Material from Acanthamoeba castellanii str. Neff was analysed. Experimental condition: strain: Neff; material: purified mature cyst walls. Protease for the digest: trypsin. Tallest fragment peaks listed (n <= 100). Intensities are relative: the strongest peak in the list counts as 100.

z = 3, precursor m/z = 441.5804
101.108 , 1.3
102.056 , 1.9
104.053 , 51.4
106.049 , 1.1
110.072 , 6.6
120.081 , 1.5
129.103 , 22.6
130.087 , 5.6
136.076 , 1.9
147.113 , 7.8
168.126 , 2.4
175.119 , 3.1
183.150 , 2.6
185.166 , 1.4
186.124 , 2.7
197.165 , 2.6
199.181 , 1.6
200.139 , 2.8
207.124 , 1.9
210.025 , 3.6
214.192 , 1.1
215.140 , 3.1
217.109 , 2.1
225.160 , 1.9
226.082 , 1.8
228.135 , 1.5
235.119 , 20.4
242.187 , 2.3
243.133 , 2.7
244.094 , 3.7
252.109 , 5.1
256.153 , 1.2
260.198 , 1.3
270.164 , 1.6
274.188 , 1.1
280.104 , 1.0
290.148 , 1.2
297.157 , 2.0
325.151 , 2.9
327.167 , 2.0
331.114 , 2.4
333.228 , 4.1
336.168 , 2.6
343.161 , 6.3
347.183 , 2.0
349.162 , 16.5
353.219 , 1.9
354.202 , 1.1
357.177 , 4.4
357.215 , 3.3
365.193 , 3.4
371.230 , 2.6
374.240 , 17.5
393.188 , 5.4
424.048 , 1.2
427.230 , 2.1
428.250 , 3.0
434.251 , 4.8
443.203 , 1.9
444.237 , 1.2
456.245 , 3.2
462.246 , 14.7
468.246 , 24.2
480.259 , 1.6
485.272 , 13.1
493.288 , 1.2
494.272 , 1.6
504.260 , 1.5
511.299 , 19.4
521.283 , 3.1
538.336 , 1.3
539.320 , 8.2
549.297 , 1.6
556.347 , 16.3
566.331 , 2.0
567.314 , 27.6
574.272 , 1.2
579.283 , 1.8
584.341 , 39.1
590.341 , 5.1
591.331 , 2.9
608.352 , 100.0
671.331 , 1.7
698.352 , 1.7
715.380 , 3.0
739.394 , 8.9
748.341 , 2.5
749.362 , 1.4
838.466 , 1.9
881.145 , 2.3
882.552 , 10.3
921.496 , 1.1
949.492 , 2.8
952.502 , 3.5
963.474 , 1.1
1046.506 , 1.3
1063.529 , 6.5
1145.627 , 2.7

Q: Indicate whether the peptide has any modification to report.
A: No modifications to list.

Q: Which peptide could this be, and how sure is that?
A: {"KLENVMPHNIK": "near certain, 99%"}

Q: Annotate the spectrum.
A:
- 101.108: a1
- 102.056: imm E
- 104.053: imm M
- 110.072: imm H
- 129.103: y1-H2O
- 130.087: y1-NH3
- 147.113: y1
- 200.139: int. NI-CO
- 207.124: int. PH-CO
- 214.192: a2
- 215.140: int. LE-CO
- 225.160: b2-NH3
- 226.082: int. EN-H2O
- 228.135: int. NI
- 235.119: int. PH
- 242.187: b2
- 243.133: int. LE
- 244.094: int. EN
- 252.109: int. HN
- 256.153: y4^2
- 260.198: y2
- 325.151: int. ENV-H2O
- 343.161: int. ENV
- 349.162: int. PHN
- 353.219: b3-H2O
- 354.202: b3-NH3
- 357.177: int. LEN
- 357.215: y3-NH3
- 365.193: int. HNI
- 371.230: b3
- 374.240: y3
- 456.245: int. LENV
- 462.246: int. PHNI
- 468.246: b4-NH3
- 485.272: b4
- 493.288: y4-H2O
- 494.272: y4-NH3
- 511.299: y4
- 556.347: a5
- 566.331: b5-H2O
- 567.314: b5-NH3
- 584.341: b5
- 591.331: y5-NH3
- 608.352: y5
- 698.352: b6-NH3
- 715.380: b6
- 739.394: y6
- 838.466: y7
- 921.496: a8
- 949.492: b8
- 952.502: y8
- 1046.506: b9-NH3
- 1063.529: b9

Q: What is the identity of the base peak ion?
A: The peak at m/z 608.352 is y5: the last 5 residues (PHNIK), charge 1+.

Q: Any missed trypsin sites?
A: Uncut after K1; total 1.